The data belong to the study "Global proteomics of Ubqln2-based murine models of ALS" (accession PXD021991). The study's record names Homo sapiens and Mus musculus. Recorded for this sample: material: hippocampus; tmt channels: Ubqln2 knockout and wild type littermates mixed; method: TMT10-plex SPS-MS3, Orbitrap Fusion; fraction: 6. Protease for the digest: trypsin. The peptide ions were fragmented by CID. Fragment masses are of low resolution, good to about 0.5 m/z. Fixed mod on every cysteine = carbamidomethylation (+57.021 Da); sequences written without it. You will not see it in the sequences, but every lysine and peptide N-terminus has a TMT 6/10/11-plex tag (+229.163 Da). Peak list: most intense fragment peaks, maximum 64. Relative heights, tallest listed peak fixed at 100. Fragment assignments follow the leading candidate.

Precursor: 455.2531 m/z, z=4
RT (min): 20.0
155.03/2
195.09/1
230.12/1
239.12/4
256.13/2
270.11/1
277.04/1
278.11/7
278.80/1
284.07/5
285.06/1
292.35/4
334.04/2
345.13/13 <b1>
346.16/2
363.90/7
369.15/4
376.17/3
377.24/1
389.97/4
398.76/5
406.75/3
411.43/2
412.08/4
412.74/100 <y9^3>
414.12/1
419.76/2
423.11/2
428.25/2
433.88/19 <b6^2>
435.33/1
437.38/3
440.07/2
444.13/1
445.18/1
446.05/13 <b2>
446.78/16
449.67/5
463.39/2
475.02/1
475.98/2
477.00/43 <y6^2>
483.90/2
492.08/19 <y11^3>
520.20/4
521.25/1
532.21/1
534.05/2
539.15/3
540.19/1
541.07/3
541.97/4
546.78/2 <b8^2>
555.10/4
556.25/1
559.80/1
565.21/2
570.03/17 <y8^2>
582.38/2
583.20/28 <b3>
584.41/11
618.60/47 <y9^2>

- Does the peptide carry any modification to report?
  No.

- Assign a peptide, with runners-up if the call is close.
  DTHPGEPEKPPR - high, 99%

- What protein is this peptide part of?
  Myelin expression factor 2 (Myef2, Q8C854, Mus musculus), residues 26 to 37.

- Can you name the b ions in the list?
  b1, b2, b3, b6 and b8.